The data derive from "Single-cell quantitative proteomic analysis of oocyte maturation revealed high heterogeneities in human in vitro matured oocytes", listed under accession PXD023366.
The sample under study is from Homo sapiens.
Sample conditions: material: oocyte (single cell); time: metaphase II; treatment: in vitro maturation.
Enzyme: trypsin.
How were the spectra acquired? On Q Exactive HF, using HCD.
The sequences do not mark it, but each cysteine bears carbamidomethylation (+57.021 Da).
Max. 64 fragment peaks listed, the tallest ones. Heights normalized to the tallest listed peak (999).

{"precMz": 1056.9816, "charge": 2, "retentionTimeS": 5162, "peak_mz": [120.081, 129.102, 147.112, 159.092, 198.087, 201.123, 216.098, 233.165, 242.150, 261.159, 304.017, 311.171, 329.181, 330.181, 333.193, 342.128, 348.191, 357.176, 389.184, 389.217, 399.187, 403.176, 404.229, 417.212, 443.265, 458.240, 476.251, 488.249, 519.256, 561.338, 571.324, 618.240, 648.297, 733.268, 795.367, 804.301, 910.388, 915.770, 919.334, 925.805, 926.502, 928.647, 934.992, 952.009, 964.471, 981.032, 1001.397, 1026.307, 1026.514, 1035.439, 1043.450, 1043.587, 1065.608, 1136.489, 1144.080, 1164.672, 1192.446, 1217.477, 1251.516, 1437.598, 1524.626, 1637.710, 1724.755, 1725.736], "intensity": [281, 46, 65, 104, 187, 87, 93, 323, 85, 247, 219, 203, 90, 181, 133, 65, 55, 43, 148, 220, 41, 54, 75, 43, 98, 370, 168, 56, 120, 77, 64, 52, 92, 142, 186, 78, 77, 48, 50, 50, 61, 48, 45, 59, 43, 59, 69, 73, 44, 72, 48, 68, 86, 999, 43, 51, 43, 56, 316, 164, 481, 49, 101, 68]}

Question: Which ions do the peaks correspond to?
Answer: imm F (120.081); y1-H2O (129.102); y1 (147.112); imm W (159.092); QS-H2O internal (198.087); SI internal (201.123); QS internal (216.098); a2 (233.165); LQ internal (242.150); b2 (261.159); LQS-H2O internal (311.171); LQS internal (329.181); y2 (333.193); DPE internal (342.128); b3 (389.217); y3 (404.229); b4-H2O (458.240); b4 (476.251); y4 (519.256); b5-H2O (571.324); PEDFE internal (618.240); y5 (648.297); PEDFED internal (733.268); y6 (795.367); y7 (910.388); y9 (1136.489); y10 (1251.516); y11 (1437.598); y12 (1524.626); y13 (1637.710); y14 (1724.755)

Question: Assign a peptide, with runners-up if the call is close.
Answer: {"FLQSISWDPEDFEDAWK": "firm"}

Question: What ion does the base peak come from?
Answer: The peak at m/z 1136.489 is y9: the last 9 residues (PEDFEDAWK), charge 1+.

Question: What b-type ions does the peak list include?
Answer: b2, b3 and b4.